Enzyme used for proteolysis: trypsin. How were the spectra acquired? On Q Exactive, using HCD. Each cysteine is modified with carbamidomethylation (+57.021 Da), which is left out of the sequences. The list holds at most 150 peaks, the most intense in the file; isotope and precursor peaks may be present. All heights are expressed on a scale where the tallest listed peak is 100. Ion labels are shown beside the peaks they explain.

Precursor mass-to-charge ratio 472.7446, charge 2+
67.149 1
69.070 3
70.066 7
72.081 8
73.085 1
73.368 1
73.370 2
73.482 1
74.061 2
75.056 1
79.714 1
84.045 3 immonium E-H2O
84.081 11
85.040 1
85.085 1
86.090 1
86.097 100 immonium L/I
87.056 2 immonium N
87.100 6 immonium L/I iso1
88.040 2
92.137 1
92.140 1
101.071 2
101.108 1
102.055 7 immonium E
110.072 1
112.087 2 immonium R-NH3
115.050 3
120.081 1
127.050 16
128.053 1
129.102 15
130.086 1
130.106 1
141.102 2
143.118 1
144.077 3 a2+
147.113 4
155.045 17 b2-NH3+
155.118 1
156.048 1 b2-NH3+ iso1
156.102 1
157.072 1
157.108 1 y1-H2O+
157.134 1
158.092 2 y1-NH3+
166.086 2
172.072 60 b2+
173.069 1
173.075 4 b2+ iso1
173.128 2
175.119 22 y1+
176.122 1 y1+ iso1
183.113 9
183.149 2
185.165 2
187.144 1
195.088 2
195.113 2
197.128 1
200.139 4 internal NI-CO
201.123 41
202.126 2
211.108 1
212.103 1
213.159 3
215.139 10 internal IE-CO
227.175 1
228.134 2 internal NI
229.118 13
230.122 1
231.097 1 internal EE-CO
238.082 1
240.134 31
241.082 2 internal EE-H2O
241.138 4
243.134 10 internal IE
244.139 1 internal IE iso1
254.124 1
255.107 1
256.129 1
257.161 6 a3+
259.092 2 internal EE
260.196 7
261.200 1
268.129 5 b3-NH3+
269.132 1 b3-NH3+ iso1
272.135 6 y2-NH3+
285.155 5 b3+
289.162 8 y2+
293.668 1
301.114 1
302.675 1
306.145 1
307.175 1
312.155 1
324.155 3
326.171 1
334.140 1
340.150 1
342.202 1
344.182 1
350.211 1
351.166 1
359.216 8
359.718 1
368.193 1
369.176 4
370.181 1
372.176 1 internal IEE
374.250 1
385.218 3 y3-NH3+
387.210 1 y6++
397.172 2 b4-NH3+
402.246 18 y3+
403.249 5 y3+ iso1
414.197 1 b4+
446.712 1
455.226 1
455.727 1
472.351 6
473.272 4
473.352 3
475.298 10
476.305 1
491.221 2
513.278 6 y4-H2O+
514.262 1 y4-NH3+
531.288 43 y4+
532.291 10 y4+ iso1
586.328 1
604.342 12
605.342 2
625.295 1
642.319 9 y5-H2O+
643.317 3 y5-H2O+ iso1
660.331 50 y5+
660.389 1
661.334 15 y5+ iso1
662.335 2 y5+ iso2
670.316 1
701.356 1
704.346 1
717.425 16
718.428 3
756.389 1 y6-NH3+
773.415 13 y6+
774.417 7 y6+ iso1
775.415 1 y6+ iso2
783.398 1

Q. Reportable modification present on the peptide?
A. The answer is no.

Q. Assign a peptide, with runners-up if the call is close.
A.
#1 GNIEELNR	99%
Another precursor seems to contribute: EVIETARK, charge 2, m/z 473.27; its peaks: 147.11 = y1+; 229.12 = b2+; 342.20 = b3+; 374.25 = y3+; 475.30 = y4+; 604.34 = y5+; 717.43 = y6+